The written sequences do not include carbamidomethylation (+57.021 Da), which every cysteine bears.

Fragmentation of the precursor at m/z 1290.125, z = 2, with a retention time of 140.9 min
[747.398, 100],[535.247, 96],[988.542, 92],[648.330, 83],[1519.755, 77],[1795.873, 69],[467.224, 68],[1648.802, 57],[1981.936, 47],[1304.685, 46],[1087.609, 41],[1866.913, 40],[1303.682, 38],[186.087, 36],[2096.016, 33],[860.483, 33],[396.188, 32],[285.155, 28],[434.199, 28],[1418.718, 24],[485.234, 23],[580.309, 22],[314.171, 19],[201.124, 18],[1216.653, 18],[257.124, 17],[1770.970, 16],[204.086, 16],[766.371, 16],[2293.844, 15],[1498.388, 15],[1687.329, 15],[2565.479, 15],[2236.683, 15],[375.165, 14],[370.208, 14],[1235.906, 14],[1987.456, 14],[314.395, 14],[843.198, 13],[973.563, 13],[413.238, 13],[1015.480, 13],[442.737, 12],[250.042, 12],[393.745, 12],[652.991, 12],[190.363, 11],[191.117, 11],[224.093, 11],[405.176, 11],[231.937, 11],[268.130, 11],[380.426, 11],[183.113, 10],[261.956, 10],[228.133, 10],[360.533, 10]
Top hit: EVGQALDAFETDSEVGAIVITGSDR (secure)
PTMs: none
Theoretical neutral mass: 2578.2399 Da
Bond coverage: 16 of 24
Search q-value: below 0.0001
Taxon: Dicentrarchus labrax
Neutral mass: 2578.235 Da
Residues the ladder does not order: E1-A5, G16-A17, G22-R25
Assignments:
434.20 y4+
535.25 y5+ +T
648.33 y6+ +I
747.40 y7+ +V
860.48 y8+ +I
988.54 y10+ +GA
1087.61 y11+ +V
1216.65 y12+ +E
1303.68 y13+ +S
1418.72 y14+ +D
1519.76 y15+ +T
1648.80 y16+ +E
1795.87 y17+ +F
1866.91 y18+ +A
1981.94 y19+ +D
485.23 b5+
268.13 b3-H2O+
396.19 b4-H2O+
467.22 b5-H2O+
580.31 b6-H2O+
766.37 b8-H2O+
201.12 a2+
186.09 internal GQ
228.13 internal VGA
257.12 internal GQA
285.16 internal VGQ
370.21 internal GQAL
1304.69 y13+ isotope

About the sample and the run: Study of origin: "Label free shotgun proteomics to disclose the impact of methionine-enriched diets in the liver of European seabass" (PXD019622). Source species: Dicentrarchus labrax. Experimental condition: material: liver; time: 85 days of feeding. Digestion enzyme: trypsin. The experiment used Q Exactive as its mass spectrometer.